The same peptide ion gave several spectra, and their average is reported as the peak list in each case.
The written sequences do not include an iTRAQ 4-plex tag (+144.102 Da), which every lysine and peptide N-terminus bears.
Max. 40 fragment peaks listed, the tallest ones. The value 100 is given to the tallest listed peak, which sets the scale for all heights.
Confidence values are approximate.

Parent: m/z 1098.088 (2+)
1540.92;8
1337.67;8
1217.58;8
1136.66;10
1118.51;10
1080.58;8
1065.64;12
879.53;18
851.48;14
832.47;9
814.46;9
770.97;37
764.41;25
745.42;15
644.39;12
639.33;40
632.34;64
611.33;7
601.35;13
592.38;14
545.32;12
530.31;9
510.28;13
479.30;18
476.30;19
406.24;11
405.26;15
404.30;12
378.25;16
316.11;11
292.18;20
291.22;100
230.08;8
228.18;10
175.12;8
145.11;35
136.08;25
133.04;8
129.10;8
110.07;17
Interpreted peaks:
291.22	y1 +K
406.24	y2 +D
632.34	y4 +PE
745.42	y5 +L
510.28	b3 +VEH
639.33	b4 +E
851.48	b6 +IV
1337.67	b10
611.33	a4
110.07	immonium H
145.11	whole tag
Candidate peptides:
  VEHEIVEVEEILPEDK (almost certain, 99%)
Molecular formula: C92[13C]6H159N21[15N]2O33; Calculated mass: 2194.1613 Da; Matched intensity: 45%; Residues the ladder does not order: V1-H3, I5-V6, E7-E10, P13-E14

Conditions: In terms of species, the sample is from Plasmodium falciparum. Which fragmentation method? HCD.